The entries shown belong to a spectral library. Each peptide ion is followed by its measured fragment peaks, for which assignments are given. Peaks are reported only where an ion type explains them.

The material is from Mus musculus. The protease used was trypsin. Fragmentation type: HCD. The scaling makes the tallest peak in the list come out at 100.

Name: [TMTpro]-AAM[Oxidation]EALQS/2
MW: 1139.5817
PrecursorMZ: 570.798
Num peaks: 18
216.098 37 y2-H2O
217.082 28 y2-NH3
234.108 15 y2
305.214 4 tag ion
329.182 6 y3-H2O
376.251 12 b1
447.289 27 b2
530.326 3 b3-CH4SO
594.324 25 b3
659.369 10 b4-CH4SO
695.372 4 a4
723.367 53 b4
730.405 26 b5-CH4SO
766.409 8 a5
794.404 100 b5
843.490 15 b6-CH4SO
879.493 8 a6
907.488 44 b6
Conf.: almost certain

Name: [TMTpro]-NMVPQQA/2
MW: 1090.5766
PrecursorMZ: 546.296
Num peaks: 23
198.124 6 internal PQ-CO
200.103 17 y2-H2O
201.087 14 y2-NH3
218.114 11 y2
226.119 36 internal PQ
257.124 2 internal QQ
305.214 1 tag ion
325.187 1 internal VPQ
328.162 3 y3-H2O
329.146 3 y3-NH3
346.172 1 y3
354.177 19 internal PQQ
419.257 16 b1
426.198 13 y4-NH3
443.225 22 y4
522.304 9 a2
550.297 60 b2
621.372 20 a3
632.340 1 b3-NH3
649.365 100 b3
746.420 1 b4
846.484 3 a5
874.478 13 b5
Conf.: almost certain

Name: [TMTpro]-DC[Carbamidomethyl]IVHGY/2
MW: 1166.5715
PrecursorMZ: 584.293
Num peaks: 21
167.093 2 internal HG-CO
195.088 14 internal HG
209.140 2 internal VH-CO
237.135 4 internal VH
239.103 2 y2
294.156 1 internal VHG
358.151 3 y3-H2O
376.161 41 y3
420.241 9 b1
465.246 24 b5++
475.230 4 y4
493.756 15 b6++
552.277 2 a2
575.288 3 precursor-H2O++
580.272 25 b2
665.361 13 a3
693.356 56 b3
748.345 2 y6
764.430 10 a4
792.423 100 b4
929.484 1 b5
Conf.: almost certain

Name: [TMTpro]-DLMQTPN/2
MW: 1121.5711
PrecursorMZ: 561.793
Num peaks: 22
171.113 1 internal TP-CO
181.097 2 internal TP-H2O
199.108 2 internal TP
212.103 4 y2-H2O
213.087 13 y2-NH3
230.113 100 y2
260.106 1 internal MQ
305.214 1 tag ion
314.135 1 y3-NH3
331.161 9 y3
420.241 14 b1
505.331 2 a2
533.326 26 b2
552.787 4 precursor-H2O++
636.370 4 a3
664.365 33 b3
764.429 6 a4
792.424 41 b4
865.477 10 a5
875.461 12 b5-H2O
876.448 1 b5-NH3
893.471 31 b5
Conf.: highly likely